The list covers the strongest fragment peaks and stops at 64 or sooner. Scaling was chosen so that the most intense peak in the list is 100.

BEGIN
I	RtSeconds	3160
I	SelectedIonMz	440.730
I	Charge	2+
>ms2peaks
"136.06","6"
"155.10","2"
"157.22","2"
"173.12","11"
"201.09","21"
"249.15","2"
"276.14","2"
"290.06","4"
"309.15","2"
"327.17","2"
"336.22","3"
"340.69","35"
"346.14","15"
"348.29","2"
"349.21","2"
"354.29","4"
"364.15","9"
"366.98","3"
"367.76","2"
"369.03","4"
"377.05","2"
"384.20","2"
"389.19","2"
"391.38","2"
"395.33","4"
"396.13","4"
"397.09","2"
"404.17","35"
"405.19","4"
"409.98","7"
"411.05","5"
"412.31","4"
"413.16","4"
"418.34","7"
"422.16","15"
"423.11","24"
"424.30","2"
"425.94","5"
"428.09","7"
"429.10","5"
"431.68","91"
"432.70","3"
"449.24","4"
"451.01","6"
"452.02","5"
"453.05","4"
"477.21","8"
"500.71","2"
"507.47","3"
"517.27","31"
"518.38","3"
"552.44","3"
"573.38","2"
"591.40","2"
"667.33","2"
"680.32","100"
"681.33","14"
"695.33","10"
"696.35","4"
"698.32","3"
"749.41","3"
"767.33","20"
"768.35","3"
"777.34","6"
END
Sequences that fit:
- LSYLNDR: 99%
Theoretical neutral mass: 879.4450 Da; Intensity explained: 69%; Termini: one end was not made by the enzyme; Stretches of unproven order: D6-R7
Fragment annotation:
y5 680.32
precursor-H2O++ 431.68
y3 404.17
y5++ 340.69
y4 517.27
b2 201.09
y6 767.33
b3-H2O 346.14
y5 iso1 681.33
a2 173.12
b3 364.15
b4 477.21
Imm-Y 136.06
a4 449.24
y3 iso1 405.19
y2 290.06
y6 iso1 768.35
y6-H2O 749.41
y4 iso1 518.38
a3 336.22
b5 591.40
b5-H2O 573.38

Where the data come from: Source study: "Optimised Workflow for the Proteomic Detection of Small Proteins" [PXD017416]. Digested with trypsin. The fragmentation method was CID. Low-resolution MS/MS; allow 0.5 m/z on fragment masses.